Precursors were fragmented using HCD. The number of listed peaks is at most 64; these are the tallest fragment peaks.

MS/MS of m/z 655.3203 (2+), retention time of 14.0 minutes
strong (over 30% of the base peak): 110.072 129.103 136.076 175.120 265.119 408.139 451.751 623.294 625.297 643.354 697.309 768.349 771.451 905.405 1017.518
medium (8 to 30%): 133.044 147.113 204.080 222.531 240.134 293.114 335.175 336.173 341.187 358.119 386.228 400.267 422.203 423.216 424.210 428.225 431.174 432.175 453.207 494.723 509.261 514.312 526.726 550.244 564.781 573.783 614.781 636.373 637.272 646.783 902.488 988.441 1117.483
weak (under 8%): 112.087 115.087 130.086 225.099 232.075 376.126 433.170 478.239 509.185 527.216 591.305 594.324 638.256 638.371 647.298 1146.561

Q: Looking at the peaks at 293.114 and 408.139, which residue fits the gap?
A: The spacing comes out at 115.025. That corresponds to aspartate (D), residue mass 115.027.

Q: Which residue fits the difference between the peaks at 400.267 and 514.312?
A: Subtraction gives 114.045, which matches the residue mass of asparagine (N) (114.043).

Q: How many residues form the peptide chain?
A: The peptide has 10 residues.

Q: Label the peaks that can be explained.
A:
175.12: y1+ +R
400.27: y3+ +PK
514.31: y4+ +N
643.35: y5+ +E
771.45: y6+ +K
386.23: y6++
902.49: y7+ +M
451.75: y7++
1017.52: y8+ +D
509.26: y8++
1146.56: y9+ +E
573.78: y9++
293.11: b2+ +YE
408.14: b3+ +D
564.78: y9-H2O++
265.12: a2+
112.09: immonium R-NH3
136.08: immonium Y

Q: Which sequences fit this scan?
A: {"YEDMKENPKR": 0.90}